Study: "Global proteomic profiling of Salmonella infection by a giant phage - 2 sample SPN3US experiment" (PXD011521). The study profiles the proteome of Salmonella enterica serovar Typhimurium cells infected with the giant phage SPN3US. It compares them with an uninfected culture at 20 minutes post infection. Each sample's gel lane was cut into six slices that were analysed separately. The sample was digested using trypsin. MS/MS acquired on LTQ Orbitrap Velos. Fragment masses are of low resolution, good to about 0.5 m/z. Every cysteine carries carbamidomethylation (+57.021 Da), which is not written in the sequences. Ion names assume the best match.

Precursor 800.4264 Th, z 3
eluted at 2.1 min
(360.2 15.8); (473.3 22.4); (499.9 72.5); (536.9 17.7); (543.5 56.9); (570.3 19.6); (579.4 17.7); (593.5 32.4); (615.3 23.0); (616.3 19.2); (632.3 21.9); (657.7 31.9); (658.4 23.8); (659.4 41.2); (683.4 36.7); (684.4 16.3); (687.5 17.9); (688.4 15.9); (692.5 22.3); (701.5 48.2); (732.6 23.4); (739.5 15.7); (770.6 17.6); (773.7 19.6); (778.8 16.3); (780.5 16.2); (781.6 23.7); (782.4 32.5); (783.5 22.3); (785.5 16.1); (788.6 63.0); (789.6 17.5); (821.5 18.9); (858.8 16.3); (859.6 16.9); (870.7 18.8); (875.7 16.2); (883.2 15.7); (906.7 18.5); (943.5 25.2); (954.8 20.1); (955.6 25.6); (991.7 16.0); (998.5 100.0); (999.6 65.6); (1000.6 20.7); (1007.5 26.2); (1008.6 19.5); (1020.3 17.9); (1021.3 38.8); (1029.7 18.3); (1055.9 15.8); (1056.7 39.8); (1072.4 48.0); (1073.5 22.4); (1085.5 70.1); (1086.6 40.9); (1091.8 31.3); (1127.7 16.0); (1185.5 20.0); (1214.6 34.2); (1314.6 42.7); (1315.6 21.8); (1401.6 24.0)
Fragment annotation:
y10	998.5
y10^2	499.9
y11	1085.5
y10 iso1	999.6
y11^2	543.5
b13^2	701.5
b10	1072.4
b12	1314.6
y7	659.4
y11 iso1	1086.6
b7	683.4
y12	1214.6
b11^2	593.5
b12^2	657.7
b21^2	1091.8
b9	943.5
b13	1401.6
b10 iso1	1073.5
y5	473.3
b12 iso1	1315.6
b18-18^2	954.8
b11	1185.5
b6	570.3
b16^2	870.7
b19^2	1020.3
b10^2	536.9
y16^2	858.8
b7 iso1	684.4
y4	360.2
b20^2	1055.9
Best match: IAQADALLM[Oxidation]Q[Deamidated]LESPLESVLAAAK - 98%
Modified residues: oxidation on M9 and deamidation on Q10 | Formula: C105H179N25O36S | Calculated mass: 2398.2665 Da